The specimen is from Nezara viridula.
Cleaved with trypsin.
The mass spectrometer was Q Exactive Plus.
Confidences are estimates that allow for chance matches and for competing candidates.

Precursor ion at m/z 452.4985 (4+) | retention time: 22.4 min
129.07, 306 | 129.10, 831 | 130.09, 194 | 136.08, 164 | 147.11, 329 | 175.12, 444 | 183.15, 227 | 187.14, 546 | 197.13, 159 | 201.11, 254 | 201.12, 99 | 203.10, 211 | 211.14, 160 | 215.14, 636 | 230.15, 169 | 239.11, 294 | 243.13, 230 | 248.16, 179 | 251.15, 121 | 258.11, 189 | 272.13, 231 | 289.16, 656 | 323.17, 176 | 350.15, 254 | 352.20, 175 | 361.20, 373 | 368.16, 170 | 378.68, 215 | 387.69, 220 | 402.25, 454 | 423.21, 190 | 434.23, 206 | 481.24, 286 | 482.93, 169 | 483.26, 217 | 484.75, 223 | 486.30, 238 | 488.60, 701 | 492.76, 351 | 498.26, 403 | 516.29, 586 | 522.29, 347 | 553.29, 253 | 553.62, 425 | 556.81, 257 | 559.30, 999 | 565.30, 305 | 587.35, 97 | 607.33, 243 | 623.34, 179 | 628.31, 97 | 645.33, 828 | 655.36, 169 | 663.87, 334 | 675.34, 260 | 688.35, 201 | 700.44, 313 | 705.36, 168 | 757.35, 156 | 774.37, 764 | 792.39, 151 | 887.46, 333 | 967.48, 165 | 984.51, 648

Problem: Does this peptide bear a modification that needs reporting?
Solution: The answer is no.

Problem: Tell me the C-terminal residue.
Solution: R, that is, arginine.

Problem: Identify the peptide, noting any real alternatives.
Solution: IETHLTKPLEENINR
Match confidence: confident

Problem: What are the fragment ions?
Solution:
645.33 y5
774.37 y6
488.60 y12+++
289.16 y2
984.51 y8
215.14 a2
516.29 y4
402.25 y3
175.12 y1
492.76 y8++
522.29 y13+++
663.87 y11++
887.46 y7
565.30 y14+++
239.11 int TH
481.24 b4
556.81 y9++
350.15 int ETH-H2O
607.33 y10++
272.13 y2-NH3
243.13 b2
183.15 int PL-CO
387.69 y6++
378.68 y6-H2O++
323.17 y5++
352.20 int THL
368.16 int ETH
230.15 int TK
655.36 y11-NH3++
967.48 y8-NH3
211.14 int PL
757.35 y6-NH3
251.15 int HL
628.31 y5-NH3

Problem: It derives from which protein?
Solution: Coiled-coil domain-containing protein (NEZAVI_LOCUS5960, A0A9P0H5E7), residues 113 to 127.

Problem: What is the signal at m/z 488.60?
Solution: Ion y12+++ is the peak at m/z 488.60: the last 12 residues (HLTKPLEENINR), charge 3+.

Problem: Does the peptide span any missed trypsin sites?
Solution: Count: 0.